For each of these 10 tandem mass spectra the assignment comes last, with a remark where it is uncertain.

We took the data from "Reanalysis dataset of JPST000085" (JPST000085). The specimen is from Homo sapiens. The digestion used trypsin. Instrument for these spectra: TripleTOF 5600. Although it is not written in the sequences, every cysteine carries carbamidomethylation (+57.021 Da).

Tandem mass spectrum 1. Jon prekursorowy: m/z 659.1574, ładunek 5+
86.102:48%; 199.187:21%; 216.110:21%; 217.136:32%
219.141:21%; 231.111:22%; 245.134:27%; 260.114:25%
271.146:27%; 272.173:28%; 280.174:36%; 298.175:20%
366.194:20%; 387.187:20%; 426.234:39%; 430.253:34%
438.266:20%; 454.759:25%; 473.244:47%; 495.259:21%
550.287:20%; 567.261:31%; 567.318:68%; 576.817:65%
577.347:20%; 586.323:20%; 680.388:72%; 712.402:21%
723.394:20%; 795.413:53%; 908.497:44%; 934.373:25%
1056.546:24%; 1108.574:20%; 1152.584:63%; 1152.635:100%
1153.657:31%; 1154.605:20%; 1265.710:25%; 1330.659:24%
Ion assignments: y2 (272.173); y6 (680.388); y7 (795.413); y8 (908.497); y8²⁺ (454.759); y10 (1152.635); y10²⁺ (576.817); y11 (1265.710); y13²⁺ (712.402); b12 (1330.659); y5-NH3 (550.287); int(PSLQ) (426.234); int(PFLD) (473.244)
Match: AIEQFQTENGVLLPSLQSALPFLDLHGTPR (good)

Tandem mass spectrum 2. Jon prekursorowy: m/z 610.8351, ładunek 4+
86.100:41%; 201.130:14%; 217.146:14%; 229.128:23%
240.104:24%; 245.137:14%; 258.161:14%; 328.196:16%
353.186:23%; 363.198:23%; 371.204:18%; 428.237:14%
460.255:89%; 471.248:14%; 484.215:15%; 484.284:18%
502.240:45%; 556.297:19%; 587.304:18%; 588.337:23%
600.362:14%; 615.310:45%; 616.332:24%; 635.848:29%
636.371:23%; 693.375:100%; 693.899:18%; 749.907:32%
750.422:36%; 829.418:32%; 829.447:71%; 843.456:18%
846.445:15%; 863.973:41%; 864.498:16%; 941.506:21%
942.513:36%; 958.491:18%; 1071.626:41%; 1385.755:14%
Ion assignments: y3 (363.198); y5 (588.337); y9 (1071.626); y11²⁺ (635.848); y12 (1385.755); y12²⁺ (693.375); y13²⁺ (749.907); y15²⁺ (863.973); b2 (245.137); b4 (502.240); b5 (615.310); b7 (829.418); b8 (942.513); y8-NH3 (941.506); y8-NH3²⁺ (471.248); b4-H2O (484.215); int(LQEL) (484.284); imm L/I (86.100)
Match: LMEQLVDILDAQLQELKPSEK (good)

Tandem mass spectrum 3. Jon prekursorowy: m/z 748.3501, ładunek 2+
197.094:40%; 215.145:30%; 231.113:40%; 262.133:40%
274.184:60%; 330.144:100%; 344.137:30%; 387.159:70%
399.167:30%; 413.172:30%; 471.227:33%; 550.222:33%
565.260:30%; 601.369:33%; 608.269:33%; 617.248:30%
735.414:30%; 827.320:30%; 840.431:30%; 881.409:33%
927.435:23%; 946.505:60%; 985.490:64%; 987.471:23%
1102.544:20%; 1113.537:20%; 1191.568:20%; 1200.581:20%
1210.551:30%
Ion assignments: y2 (274.184); y5 (601.369); b3 (330.144); b4 (387.159); b5 (550.222); a2 (231.113)
Match: (-17.03)-QFAGYSEEVLDVR (good)

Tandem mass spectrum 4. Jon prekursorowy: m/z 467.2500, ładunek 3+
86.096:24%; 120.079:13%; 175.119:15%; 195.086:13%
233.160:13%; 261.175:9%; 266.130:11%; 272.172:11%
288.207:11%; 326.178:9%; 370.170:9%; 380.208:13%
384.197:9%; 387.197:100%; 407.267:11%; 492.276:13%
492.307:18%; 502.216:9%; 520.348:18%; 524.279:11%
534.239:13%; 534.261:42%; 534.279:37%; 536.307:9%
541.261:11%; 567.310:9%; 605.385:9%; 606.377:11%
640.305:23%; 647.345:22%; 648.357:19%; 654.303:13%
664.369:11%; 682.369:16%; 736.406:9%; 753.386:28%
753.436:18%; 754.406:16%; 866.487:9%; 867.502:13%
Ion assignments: y1 (175.119); y3 (387.197); y4 (534.261); y5 (647.345); b6 (640.305); b7 (753.386); b8 (866.487); y3-NH3 (370.170); a2 (272.172); imm L/I (86.096); imm F (120.079)
Match: WLAPDGLIFPDR (good)

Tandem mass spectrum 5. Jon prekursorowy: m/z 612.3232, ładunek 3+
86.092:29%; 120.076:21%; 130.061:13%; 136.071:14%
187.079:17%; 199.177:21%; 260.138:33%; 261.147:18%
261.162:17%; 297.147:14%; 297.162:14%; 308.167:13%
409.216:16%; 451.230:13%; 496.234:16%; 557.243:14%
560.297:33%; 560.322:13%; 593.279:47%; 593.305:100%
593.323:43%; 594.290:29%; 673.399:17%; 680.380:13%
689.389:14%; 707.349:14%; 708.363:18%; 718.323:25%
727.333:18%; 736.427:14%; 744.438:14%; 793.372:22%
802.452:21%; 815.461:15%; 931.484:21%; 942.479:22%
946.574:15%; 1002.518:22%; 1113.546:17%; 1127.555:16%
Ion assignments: y6 (560.297); y7 (673.399); y9 (931.484); y10 (1002.518); b7-H2O (744.438); b8-H2O (815.461); a2 (199.177)
Match: LLGTIYTAAEEIEAVGGK (tentative)

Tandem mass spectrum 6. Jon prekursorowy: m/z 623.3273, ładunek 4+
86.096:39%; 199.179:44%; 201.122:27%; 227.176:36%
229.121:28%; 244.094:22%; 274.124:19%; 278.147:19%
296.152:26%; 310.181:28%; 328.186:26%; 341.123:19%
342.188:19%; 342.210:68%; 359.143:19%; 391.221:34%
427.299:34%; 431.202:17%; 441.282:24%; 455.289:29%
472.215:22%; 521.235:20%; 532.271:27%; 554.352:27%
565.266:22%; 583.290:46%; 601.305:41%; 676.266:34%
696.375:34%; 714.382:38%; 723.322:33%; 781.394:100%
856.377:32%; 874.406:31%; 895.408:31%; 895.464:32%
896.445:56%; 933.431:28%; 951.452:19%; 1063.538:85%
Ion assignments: y2 (310.181); y4 (583.290); y6 (781.394); y9 (1063.538); y9²⁺ (532.271); b2 (227.176); b4 (455.289); b5 (554.352); a2 (199.179); int(DIV) (328.186); int(PTC) (359.143); imm L/I (86.096)
Match: ILDIVPPTFSALCPANPTCIYK (good)

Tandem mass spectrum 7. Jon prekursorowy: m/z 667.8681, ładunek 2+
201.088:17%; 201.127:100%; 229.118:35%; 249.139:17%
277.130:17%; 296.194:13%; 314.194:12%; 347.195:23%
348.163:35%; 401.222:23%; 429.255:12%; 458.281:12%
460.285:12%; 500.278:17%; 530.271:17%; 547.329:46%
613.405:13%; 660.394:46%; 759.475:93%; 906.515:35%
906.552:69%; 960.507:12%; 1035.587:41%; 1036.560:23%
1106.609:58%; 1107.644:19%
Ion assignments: y3 (347.195); y4 (460.285); y6 (660.394); y7 (759.475); y8 (906.515); y9 (1035.587); y10 (1106.609); b2 (229.118); y5-NH3 (530.271); a2 (201.127); int(AE) (201.088)
Match: DLAEFVISLAEK (firm)

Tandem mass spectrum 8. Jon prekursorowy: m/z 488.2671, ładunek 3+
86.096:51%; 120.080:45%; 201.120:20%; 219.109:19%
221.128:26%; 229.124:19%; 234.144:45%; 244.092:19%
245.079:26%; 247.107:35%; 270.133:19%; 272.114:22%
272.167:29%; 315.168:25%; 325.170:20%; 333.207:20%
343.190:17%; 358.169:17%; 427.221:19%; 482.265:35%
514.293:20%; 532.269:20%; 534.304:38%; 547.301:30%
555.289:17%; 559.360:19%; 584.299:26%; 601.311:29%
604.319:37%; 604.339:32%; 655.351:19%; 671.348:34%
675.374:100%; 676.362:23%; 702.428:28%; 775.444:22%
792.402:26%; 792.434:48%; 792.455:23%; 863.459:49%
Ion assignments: y2 (234.144); y3 (333.207); y5 (547.301); y6 (604.339); y7 (675.374); b7-H2O (671.348); a2 (221.128); parent-H2O³⁺ (482.265); int(AGD) (244.092); imm L/I (86.096); imm F (120.080)
Match: TFAQGLAVAGDVVSK (good)

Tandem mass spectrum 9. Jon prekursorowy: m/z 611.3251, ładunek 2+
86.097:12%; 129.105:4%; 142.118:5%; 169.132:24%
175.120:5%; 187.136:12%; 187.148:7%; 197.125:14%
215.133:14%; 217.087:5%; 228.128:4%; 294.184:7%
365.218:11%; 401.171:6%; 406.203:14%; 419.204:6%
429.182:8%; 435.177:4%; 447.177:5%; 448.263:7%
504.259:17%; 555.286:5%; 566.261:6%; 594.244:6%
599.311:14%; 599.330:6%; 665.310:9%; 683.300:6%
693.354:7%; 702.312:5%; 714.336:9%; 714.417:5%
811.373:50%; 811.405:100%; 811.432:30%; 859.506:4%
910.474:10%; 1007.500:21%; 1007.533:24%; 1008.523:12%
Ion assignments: y3 (365.218); y5 (599.311); y6 (714.336); y7 (811.405); y7²⁺ (406.203); y8 (910.474); y9 (1007.533); y9²⁺ (504.259); b2-H2O (197.125); b3-H2O (294.184); imm L/I (86.097)
Match: LTPVPDSFFAK (firm)

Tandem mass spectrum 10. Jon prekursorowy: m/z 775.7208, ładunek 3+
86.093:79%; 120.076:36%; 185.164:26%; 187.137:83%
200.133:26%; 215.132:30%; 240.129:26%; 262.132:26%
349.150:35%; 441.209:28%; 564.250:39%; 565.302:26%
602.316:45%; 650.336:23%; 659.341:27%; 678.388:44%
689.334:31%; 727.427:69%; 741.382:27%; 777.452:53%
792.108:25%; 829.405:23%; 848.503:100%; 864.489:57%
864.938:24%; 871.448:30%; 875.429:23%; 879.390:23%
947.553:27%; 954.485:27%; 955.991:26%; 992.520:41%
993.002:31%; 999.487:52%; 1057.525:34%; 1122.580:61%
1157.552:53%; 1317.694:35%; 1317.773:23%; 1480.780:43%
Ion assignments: y5 (565.302); y6 (678.388); y7 (777.452); y8 (848.503); y9 (947.553); b5 (564.250); imm L/I (86.093)
Match: QGQYSPM(+15.99)AIEEQVAVIYAGVR (good)